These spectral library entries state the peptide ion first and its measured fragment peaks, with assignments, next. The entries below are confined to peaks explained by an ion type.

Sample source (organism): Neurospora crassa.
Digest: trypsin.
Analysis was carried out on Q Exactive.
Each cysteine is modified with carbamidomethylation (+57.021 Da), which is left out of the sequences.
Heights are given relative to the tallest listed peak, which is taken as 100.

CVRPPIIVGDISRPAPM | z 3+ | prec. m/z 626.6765
112.087	6	R-NH3 immonium
129.102	16	int(VG-CO)
141.102	5	int(PA-CO)
157.097	6	int(VG)
169.097	4	int(PA)
185.165	7	int(IV-CO)
201.123	9	int(IS)
213.160	5	int(IV)
229.118	4	int(DI)
232.111	8	a2
244.140	4	int(SR)
247.111	63	y2
257.133	25	b4 2+
272.124	11	int(VGD)
305.660	9	b5 2+
357.221	6	int(ISR)
362.201	10	b6 2+
415.200	8	y4
416.207	30	b3
418.744	7	b7 2+
472.252	4	int(DISR)
513.258	6	b4
571.302	7	y5
658.333	45	y6
695.401	44	a6
723.397	100	b6
732.411	6	b13 2+
771.417	38	y7
808.485	46	a7
816.456	6	b15 2+
836.480	74	b7
886.444	27	y8
943.465	77	y9
1042.533	25	y10
1107.598	17	b10
Confidence in the match: confident

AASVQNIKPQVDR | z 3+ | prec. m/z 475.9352
101.071	12	Q immonium
115.087	52	a2
143.081	28	b2
158.092	7	y1-NH3
175.119	48	y1
212.103	12	b3-H2O
230.113	8	b3
311.173	7	b4-H2O
540.300	10	y9-H2O 2+
540.796	19	y9-NH3 2+
614.325	100	y5
742.422	30	y6
855.498	10	y7
969.556	12	y8
1097.598	6	y9
Confidence in the match: confident

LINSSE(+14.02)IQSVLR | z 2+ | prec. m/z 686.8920
101.072	5	Q immonium
158.092	8	y1-NH3
174.087	7	int(NS-CO)
175.119	34	y1
184.073	5	int(NS-H2O)
199.180	100	a2
202.082	16	int(NS)
227.175	27	b2
228.134	8	int(IN)
271.176	4	y2-NH3
288.203	8	y2
315.166	5	int(INS)
341.219	6	b3
585.339	6	y5-NH3
602.362	30	y5
715.446	28	y6
858.504	28	y7
945.535	34	y8
1032.567	37	y9
1128.604	7	y10-H2O
1129.591	15	y10-NH3
1146.611	66	y10
Confidence in the match: probable

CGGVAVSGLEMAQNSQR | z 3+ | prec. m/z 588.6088
101.071	32	Q immonium
102.055	34	E immonium
104.053	42	M immonium
158.093	19	y1-NH3
175.119	79	y1
228.134	19	int(GVA)
258.145	24	int(AVS)
275.081	30	b3
285.155	18	int(GGVA)
346.154	15	a4
374.149	18	b4
390.209	30	y3
445.185	44	b5
504.253	55	y4
544.251	15	b6
615.285	26	y5-NH3
632.309	56	y5
686.322	16	y6-NH3
688.308	25	b8
703.346	100	y6
834.388	66	y7
963.425	49	y8
Confidence in the match: confident

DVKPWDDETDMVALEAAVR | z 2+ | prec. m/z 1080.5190
175.119	80	y1
187.107	52	a2
326.171	81	b3-NH3
399.167	59	int(PWD)
416.261	44	y4
514.194	54	int(PWDD)
545.302	40	y5
729.423	100	y7
828.486	38	y8
909.425	62	y16 2+
959.539	82	y9
973.460	50	y17 2+
1074.547	53	y10
1175.617	57	y11
1419.677	63	y13
1534.706	74	y14
1817.836	74	y16
Confidence in the match: confident